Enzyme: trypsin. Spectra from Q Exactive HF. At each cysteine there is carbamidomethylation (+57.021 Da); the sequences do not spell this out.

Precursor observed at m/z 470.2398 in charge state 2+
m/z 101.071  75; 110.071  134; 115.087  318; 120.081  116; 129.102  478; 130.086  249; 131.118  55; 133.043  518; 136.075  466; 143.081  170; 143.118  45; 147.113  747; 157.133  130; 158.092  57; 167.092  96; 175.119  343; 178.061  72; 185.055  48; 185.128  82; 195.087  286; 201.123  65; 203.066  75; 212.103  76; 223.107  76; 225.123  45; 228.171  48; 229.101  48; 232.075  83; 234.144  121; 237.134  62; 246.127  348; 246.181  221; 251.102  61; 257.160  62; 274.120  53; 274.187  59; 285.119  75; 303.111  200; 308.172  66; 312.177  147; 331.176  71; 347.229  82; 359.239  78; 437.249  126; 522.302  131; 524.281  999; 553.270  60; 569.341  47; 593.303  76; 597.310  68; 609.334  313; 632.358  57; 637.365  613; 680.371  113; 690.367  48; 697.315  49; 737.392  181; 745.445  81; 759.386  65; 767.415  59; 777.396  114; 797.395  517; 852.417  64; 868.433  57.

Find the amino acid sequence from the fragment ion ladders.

Precursor at m/z 470.2398 and 2+, hence neutral mass 938.465 Da.

y series, C-terminal end first, starting from the mass of water plus a proton (19.018):
y1 175.119: +156.101 = R
y2 274.187: +99.068 = V
y3 437.249: +163.062 = Y
y4 524.281: +87.032 = S
y5 637.365: +113.084 = L/I
y6 797.395: +160.030 = C(+57.02)
y7 868.433: +71.038 = A
The whole peptide (MH+) lies 71.04 above the last y ion, matching A

The b series is read from the N-terminus and starts from a proton (1.007):
b2 143.081: +142.074 = a gap consistent with A + A
b3 303.111: +160.030 = C(+57.02)

Matched to AACISYVR, 938.464 Da calc. The ladders do not distinguish L from I.

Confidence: 0.99
What each peak is: 115.087 -> a(2); 133.043 -> imm(C(cam)); 136.075 -> imm(Y); 143.081 -> b(2); 158.092 -> y(1)-NH3; 175.119 -> y(1); 257.160 -> y(2)-NH3; 274.187 -> y(2); 303.111 -> b(3); 437.249 -> y(3); 524.281 -> y(4); 637.365 -> y(5); 797.395 -> y(6); 868.433 -> y(7)